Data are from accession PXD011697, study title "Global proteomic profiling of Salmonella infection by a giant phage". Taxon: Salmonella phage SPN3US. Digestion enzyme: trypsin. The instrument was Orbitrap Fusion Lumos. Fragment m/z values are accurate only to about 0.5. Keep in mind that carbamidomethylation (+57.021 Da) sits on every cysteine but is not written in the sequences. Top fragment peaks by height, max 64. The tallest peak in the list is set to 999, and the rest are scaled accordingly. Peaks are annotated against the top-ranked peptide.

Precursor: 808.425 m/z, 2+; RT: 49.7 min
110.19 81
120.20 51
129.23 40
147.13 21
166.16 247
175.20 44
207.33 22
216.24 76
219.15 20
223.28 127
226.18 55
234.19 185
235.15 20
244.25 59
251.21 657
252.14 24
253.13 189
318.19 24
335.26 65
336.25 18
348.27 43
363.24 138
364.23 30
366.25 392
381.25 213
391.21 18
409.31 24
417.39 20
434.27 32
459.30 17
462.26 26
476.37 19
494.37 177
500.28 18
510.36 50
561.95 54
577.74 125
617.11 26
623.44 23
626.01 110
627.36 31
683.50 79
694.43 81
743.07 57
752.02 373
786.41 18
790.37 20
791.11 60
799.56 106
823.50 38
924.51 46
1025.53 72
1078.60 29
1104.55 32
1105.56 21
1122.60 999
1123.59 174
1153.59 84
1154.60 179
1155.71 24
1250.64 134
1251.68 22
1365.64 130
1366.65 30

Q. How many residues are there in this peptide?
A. The peptide has 14 residues.

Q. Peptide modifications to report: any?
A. None.

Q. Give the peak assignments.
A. immonium H = 110.19; immonium F = 120.20; y1 = 175.20; a2 = 223.28; b2-NH3 = 234.19; b2 = 251.21; b3-H2O = 348.27; b3 = 366.25; y3-H2O = 391.21; y3 = 409.31; b4-H2O = 476.37; b4 = 494.37; y4 = 510.36; y10 2+ = 561.95; y5 = 623.44; y11 2+ = 626.01; y12 2+ = 683.50; y6 = 694.43; y13 2+ = 752.02; precursor-H2O 2+ = 799.56; y7 = 823.50; y8 = 924.51; y9 = 1025.53; a10 = 1078.60; y10-H2O = 1104.55; y10 = 1122.60; y10 13C = 1123.59; y11 = 1250.64; y11 13C = 1251.68; y12 = 1365.64; y12 13C = 1366.65

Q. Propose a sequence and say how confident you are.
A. {"IHDKPTTEAITSFR": "secure, 99%"}

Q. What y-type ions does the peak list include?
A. y1, y3, y4, y5, y6, y7, y8, y9, y10, y11, y12 and y13.